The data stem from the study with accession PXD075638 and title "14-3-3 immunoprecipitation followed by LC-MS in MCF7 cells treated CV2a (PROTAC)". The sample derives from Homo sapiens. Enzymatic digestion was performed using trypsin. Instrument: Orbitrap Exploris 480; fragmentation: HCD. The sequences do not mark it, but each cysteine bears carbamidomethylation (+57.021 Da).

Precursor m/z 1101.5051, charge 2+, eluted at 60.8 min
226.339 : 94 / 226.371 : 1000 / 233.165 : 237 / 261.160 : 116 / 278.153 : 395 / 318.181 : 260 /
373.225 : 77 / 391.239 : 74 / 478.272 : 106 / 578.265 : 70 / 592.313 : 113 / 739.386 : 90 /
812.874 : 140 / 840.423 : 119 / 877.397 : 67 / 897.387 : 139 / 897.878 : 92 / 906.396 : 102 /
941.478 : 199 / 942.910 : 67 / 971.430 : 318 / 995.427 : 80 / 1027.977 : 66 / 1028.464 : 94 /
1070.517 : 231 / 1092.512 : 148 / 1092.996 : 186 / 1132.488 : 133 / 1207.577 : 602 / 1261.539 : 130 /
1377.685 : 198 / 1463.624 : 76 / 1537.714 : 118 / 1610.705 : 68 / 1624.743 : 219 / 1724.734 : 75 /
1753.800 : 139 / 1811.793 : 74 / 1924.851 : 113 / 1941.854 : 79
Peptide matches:
- FLGMESCGIHETTFNSIMK (99%)
Modifications: only the fixed ones
Elemental formula: C95H148N24O30S3
Monoisotopic mass: 2200.9955 Da
Precursor mass error: +0.1 ppm
Explained intensity: 84%
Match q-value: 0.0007
Neutral mass: 2200.996 Da
Termini: one end was not made by the enzyme
Order not shown by the fragments: G8-I9
Fragment matches: y10 (1207.577), y2 (278.153), y17 2+ (971.430), b3 (318.181), a2 (233.165), y9 (1070.517), y14 (1624.743), y8 (941.478), y12 (1377.685), precursor-NH3 2+ (1092.996), precursor-H2O 2+ (1092.512), y14 2+ (812.874), b16-H2O 2+ (897.387), y15 (1753.800), b10 (1132.488), b11 (1261.539), y7 (840.423), y13 (1537.714), b2 (261.160), y5 (592.313), b17 (1924.851), y4 (478.272), b16 2+ (906.396), b18 2+ (1028.464), b16-NH3 2+ (897.878), y6 (739.386), b9 (995.427), y17 (1941.854), y3-H2O (373.225), b13 (1463.624), b15 (1724.734), y3 (391.239), b16 (1811.793), b5 (578.265), b14 (1610.705), y15 2+ (877.397), y16 2+ (942.910), y18 2+ (1027.977)